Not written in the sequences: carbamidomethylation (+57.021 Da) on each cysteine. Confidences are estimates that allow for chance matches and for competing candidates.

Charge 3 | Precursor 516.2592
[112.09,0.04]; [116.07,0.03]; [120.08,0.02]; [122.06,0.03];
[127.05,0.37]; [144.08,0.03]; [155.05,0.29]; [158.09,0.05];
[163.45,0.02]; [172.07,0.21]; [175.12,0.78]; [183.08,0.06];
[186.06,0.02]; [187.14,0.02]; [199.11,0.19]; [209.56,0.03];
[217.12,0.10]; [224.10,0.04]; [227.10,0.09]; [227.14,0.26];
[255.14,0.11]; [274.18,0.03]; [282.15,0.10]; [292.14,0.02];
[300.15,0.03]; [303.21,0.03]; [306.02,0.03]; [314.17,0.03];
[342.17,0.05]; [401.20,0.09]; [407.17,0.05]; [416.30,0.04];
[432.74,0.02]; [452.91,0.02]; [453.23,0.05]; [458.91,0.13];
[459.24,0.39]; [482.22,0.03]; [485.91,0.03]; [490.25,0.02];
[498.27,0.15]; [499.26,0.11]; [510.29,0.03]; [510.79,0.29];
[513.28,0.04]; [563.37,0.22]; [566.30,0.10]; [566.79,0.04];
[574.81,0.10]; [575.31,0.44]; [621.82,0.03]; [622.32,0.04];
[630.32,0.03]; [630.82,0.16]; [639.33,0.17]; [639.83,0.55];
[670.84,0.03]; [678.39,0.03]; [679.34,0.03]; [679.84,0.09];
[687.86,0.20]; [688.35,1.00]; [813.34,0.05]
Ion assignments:
* 175.12 = y1
* 303.21 = y2
* 416.30 = y3
* 563.37 = y4
* 678.39 = y5
* 510.79 = y8(2+)
* 575.31 = y9(2+)
* 639.83 = y10(2+)
* 688.35 = y11(2+)
* 459.24 = y11(3+)
* 172.07 = b2
* 158.09 = y1-NH3
* 566.30 = y9-H2O(2+)
* 566.79 = y9-NH3(2+)
* 630.82 = y10-H2O(2+)
* 679.34 = y11-H2O(2+)
* 679.84 = y11-NH3(2+)
* 155.05 = b2-NH3
* 144.08 = a2
* 199.11 = internal PE-CO
* 227.10 = internal PE
* 112.09 = immonium R-NH3
* 120.08 = immonium F
Matches:
#1 GNPEEARN(deam)DFLKR [highly likely, 95%]
Bond coverage: 9 of 12 | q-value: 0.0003 | Protein match: Dehydrogenase/reductase SDR family member 6 (BDH2, Q9BUT1) | Position in protein: 193-205 | Taxon: Homo sapiens

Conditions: The biological material was derived from Homo sapiens. Sample conditions: run type: fraction series; material: kidney cortex biopsy, pooled; fraction: gel slice 19. Protease: trypsin. The instrument in this experiment was Q Exactive HF.